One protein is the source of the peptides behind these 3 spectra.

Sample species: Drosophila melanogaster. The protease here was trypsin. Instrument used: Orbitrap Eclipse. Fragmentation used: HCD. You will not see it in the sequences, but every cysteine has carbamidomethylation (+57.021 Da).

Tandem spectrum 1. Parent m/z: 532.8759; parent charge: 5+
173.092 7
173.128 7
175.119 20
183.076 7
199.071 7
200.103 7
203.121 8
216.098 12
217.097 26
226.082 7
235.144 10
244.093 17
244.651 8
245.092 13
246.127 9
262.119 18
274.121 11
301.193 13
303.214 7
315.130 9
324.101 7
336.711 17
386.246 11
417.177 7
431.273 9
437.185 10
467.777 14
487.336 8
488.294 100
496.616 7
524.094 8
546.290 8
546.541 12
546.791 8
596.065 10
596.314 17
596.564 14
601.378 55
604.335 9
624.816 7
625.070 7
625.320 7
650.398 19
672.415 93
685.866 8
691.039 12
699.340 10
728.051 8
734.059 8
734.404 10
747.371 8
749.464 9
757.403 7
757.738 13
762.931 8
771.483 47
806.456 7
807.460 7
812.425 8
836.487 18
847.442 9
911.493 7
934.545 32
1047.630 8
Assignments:
- y1 +R, 175.119
- y2 +K, 303.214
- y3 +Q, 431.273
- y4 +G, 488.294
- y4²⁺, 244.651
- y5 +I, 601.378
- y5²⁺, 301.193
- y6 +A, 672.415
- y6²⁺, 336.711
- y7 +V, 771.483
- y7²⁺, 386.246
- y8 +Y, 934.545
- y8²⁺, 467.777
- y9 +I, 1047.630
- y10²⁺ +C, 604.335
- y11²⁺ +Y, 685.866
- y13²⁺ +KL, 806.456
- y17³⁺, 691.039
- y19³⁺ +AQ, 757.403
- b2 +FN, 262.119
- b2-NH3, 245.092
- int. AQ, 200.103
- int. NE-CO, 216.098
- int. NE-H2O, 226.082
- int. NE, 244.093
- int. CI-CO, 246.127
- int. CI, 274.121
- int. NEA, 315.130
- int. YC, 324.101
- int. LYC, 437.185
- y19³⁺+i, 757.738
Peptide matches: {"FNEAQDESKKLYCIYVAIGQKR": "99%"}

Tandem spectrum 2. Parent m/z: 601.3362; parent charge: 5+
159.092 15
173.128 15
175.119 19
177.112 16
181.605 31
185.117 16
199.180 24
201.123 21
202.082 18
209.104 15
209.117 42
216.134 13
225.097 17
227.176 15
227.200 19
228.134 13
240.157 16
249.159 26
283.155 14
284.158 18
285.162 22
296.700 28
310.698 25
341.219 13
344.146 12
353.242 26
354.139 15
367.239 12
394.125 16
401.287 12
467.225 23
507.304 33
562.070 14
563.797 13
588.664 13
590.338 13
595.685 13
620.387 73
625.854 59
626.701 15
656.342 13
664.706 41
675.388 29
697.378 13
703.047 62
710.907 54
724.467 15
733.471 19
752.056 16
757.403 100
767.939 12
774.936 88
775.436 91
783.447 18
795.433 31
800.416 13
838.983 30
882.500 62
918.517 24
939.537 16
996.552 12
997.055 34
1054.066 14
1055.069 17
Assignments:
- y1 +R, 175.119
- y3 +LL, 401.287
- y9²⁺, 590.338
- y10²⁺ +A, 625.854
- y11²⁺ +V, 675.388
- y12²⁺ +A, 710.907
- y13²⁺ +Q, 774.936
- y14²⁺ +K, 838.983
- y15²⁺ +S, 882.500
- y15³⁺, 588.664
- y17²⁺ +DL, 996.552
- y17³⁺, 664.706
- y18²⁺ +D, 1054.066
- y18³⁺, 703.047
- y19³⁺ +Y, 757.403
- b5, 507.304
- b6 +I, 620.387
- b6²⁺, 310.698
- b7 +I, 733.471
- b7²⁺, 367.239
- b10²⁺ +YDD, 563.797
- int. LS-CO, 173.128
- int. LI-CO, 199.180
- int. LS, 201.123
- int. HA, 209.104
- int. SK, 216.134
- int. LI, 227.176
- int. DDL, 344.146
- int. YDD, 394.125
- y13²⁺+i, 775.436
Peptide matches: {"GKHALIIYDDLSKQAVAYRQMSLLLR": "99%"}

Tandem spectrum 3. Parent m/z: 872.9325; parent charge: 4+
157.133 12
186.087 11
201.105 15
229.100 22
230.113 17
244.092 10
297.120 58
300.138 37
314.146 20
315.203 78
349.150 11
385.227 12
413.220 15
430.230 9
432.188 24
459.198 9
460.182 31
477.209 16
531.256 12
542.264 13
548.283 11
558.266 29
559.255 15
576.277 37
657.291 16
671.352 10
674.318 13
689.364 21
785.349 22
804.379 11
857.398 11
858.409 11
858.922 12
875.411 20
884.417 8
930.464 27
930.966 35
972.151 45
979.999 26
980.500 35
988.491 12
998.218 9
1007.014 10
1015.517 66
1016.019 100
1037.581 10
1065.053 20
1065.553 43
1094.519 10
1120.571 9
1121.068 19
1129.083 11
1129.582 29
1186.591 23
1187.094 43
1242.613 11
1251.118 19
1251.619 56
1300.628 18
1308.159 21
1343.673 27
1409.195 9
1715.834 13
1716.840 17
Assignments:
- y3 +PAK, 315.203
- y4 +D, 430.230
- y6 +KM, 689.364
- y16²⁺, 930.464
- y17²⁺ +V, 979.999
- y18²⁺ +A, 1015.517
- y19²⁺ +V, 1065.053
- y20²⁺ +Q, 1129.083
- y21²⁺ +D, 1186.591
- y22²⁺ +E, 1251.118
- b2 +QG, 186.087
- b3 +Q, 314.146
- b4 +Y, 477.209
- b5 +V, 576.277
- b8 +PMA, 875.411
- b9 +I, 988.491
- y6-H2O, 671.352
- y18-NH3²⁺, 1007.014
- y20-NH3²⁺, 1120.571
- y22-NH3²⁺, 1242.613
- b3-NH3, 297.120
- b4-H2O, 459.198
- b4-NH3, 460.182
- b5-H2O, 558.266
- b5-NH3, 559.255
- b8-H2O, 857.398
- a5, 548.283
- int. PM-CO, 201.105
- int. PM, 229.100
- int. DQ, 244.092
- int. PMA, 300.138
- int. GQY, 349.150
- int. PMAI, 413.220
- int. PMAIE, 542.264
- int. PMAIED, 657.291
- b8-H2O+i, 858.409
- y16²⁺+i, 930.966
- y17²⁺+i, 980.500
- y18²⁺+i, 1016.019
- y19²⁺+i, 1065.553
- y20-NH3²⁺+i, 1121.068
- y21²⁺+i, 1187.094
Peptide matches: {"QGQYVPMAIEDQVAVIYCGVRGHLDKMDPAK": "99%"}

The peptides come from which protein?
ATP synthase subunit alpha, mitochondrial (blw, P35381).

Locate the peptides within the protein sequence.
FNEAQDESKKLYCIYVAIGQKR (231-252), GKHALIIYDDLSKQAVAYRQMSLLLR (303-328), QGQYVPMAIEDQVAVIYCGVRGHLDKMDPAK (472-502).

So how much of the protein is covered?
The coverage comes to 79 of 552 residues, or 14%.